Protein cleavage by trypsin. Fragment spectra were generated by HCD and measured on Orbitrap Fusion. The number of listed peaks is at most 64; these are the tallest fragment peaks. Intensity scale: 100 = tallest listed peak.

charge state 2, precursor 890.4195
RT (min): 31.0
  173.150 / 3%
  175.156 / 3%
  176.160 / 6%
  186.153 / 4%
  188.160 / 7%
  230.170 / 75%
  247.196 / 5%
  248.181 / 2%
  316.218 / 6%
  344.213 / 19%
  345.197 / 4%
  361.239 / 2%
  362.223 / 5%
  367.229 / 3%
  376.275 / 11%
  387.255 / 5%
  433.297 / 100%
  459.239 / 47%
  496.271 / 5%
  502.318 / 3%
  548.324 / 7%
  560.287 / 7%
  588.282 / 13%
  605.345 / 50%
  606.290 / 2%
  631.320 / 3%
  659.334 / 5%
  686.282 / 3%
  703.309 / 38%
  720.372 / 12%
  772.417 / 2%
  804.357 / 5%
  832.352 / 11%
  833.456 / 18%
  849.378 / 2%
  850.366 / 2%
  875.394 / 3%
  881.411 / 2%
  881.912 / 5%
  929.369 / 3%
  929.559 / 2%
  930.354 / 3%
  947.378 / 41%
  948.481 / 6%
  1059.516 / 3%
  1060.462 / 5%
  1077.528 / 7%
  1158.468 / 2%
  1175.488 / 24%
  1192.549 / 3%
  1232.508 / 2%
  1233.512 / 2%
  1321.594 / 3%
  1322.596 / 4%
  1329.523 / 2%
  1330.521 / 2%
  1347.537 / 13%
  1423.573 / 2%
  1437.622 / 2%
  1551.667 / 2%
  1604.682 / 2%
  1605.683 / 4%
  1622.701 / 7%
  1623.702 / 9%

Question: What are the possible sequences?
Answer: [+229.1629]-NDEDEDLDGDGK[+229.1629]
Certainty: 99%

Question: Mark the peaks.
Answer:
cleaved tag: 230.170
a1: 316.218
b1: 344.213
y1: 376.275
y2: 433.297
b2: 459.239
y3: 548.324
a3: 560.287
b3: 588.282
y4: 605.345
b4-NH3: 686.282
b4: 703.309
y5: 720.372
a5: 804.357
b5: 832.352
y6: 833.456
parent-H2O^2+: 881.411
parent-NH3^2+: 881.912
b6-H2O: 929.369
b6-NH3: 930.354
b6: 947.378
y7: 948.481
y8-H2O: 1059.516
b7: 1060.462
y8: 1077.528
b8-NH3: 1158.468
b8: 1175.488
y9: 1192.549
b9: 1232.508
b9 13C: 1233.512
y10: 1321.594
y10 13C: 1322.596
b10-H2O: 1329.523
b10-NH3: 1330.521
b10: 1347.537

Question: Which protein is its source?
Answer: RE20510p (tmn, Q8I0D4), residues 241 to 252; the same sequence is also encoded elsewhere (other genes: 1).

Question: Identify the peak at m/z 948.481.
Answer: For m/z 948.481, the assignment is y7: the last 7 residues (DLDGDGK), charge 1+.